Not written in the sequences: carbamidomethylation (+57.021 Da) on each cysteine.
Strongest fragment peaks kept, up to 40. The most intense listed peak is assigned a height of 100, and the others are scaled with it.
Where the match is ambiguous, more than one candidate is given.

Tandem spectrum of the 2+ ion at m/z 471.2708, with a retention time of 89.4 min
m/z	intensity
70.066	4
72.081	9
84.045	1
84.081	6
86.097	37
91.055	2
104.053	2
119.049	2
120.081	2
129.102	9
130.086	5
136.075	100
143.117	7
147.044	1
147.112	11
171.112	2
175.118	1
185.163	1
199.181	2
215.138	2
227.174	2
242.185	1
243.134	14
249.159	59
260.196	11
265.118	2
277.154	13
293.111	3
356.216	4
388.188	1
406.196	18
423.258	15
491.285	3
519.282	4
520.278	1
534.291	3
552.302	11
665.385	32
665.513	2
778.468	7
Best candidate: YLIEYLK
Estimated probability: 0.99
Modifications: none
Elemental formula: C47H72N8O12
Calculated monoisotopic mass: 940.5270 Da
Backbone bonds with an ion: 6 of 6
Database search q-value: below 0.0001
Organism: Bacillus atrophaeus
Assignments: 147.112 y1, 260.196 y2, 423.258 y3, 552.302 y4, 665.385 y5, 778.468 y6, 277.154 b2, 519.282 b4, 129.102 y1-H2O, 130.086 y1-NH3, 242.185 y2-H2O, 534.291 y4-H2O, 249.159 a2, 491.285 a4, 199.181 internal-LI-CO, 215.138 internal-IE-CO, 227.174 internal-LI, 243.134 internal-IE, 265.118 internal-EY-CO, 293.111 internal-EY, 356.216 internal-LIE, 388.188 internal-IEY-H2O, 406.196 internal-IEY, 84.045 immonium E-H2O, 84.081 immonium K-NH3, 86.097 immonium L/I, 136.075 immonium Y

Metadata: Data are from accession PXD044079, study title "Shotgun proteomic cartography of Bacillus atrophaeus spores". Sample organism: Bacillus atrophaeus ATCC 9372. Sample conditions: strain: ATCC 9372; material: spores; extract: SDS-PAGE single band, trypsin digest. Peptides were generated by digestion with trypsin. Mass spectrometer used: Q Exactive HF.